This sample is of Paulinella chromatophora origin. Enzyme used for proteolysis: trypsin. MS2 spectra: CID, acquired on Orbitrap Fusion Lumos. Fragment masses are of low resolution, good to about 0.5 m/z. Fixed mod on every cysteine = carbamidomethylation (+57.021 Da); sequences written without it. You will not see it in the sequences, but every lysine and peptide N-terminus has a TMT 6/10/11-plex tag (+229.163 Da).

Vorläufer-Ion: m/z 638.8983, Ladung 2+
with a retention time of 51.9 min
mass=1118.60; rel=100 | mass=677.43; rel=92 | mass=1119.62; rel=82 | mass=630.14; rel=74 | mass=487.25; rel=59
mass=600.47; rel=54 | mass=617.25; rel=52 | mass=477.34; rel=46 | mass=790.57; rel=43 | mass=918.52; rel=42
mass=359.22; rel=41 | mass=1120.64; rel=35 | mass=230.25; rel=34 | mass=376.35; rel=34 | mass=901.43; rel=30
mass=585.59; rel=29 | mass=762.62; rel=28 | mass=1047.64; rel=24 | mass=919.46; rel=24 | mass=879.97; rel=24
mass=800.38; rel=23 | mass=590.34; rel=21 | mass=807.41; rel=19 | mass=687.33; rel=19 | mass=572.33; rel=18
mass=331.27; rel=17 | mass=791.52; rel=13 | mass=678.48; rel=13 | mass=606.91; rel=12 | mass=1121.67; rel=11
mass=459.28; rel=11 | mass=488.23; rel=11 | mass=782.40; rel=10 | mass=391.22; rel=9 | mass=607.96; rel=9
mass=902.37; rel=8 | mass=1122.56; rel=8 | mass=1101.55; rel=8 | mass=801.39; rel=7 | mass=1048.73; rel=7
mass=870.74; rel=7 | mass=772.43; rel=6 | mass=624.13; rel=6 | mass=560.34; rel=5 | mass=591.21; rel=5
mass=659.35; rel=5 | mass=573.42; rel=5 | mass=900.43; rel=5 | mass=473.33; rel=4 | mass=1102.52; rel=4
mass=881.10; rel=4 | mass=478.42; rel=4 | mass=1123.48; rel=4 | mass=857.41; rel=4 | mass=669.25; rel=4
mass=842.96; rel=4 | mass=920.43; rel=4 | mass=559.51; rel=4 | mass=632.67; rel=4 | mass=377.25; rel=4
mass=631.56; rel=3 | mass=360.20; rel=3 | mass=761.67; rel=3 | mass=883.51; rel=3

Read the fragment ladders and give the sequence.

A precursor at m/z 638.8983 with charge 2+ means a neutral mass of 1275.782 Da.

The y series goes from the C-terminus, and its starting value is water plus a proton (19.018):
y1 376.35: +357.33 = K(+229.16)
y2 477.34: +100.99 = T
y3 590.34: +113.00 = L/I
y4 677.43: +87.09 = S
y5 790.57: +113.14 = L/I
y6 918.52: +127.95 = Q
From the last y ion to the intact peptide (MH+): 358.27 = E with the terminal +229.16

b series, read from the N-terminus, starting from a proton (1.007):
b1 359.22: +358.21 = E with the terminal +229.16
b2 487.25: +128.03 = Q
b3 600.47: +113.22 = L/I
b4 687.33: +86.86 = S
b5 800.38: +113.05 = L/I
b6 901.43: +101.05 = T
Whole peptide (MH+, less water) minus the last b ion: 357.35 = K(+229.16)

The matched sequence, EQISLTK, has a theoretical mass of 1275.780 Da. Telling L from I takes more than these masses.

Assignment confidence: 0.99
Peak annotations: 331.27 = a1, 359.22 = b1, 360.20 = b1 iso1, 376.35 = y1, 377.25 = y1 iso1, 459.28 = a2 or y2-H2O, 477.34 = y2, 478.42 = y2 iso1, 487.25 = b2, 488.23 = b2 iso1, 572.33 = a3, 590.34 = y3, 591.21 = y3 iso1, 600.47 = b3, 630.14 = precursor-H2O^2+, 677.43 = y4, 678.48 = y4 iso1, 687.33 = b4, 782.40 = b5-H2O, 790.57 = y5, 791.52 = y5 iso1, 800.38 = b5, 801.39 = b5 iso1, 883.51 = b6-H2O, 901.43 = b6, 902.37 = b6 iso1, 918.52 = y6, 919.46 = y6 iso1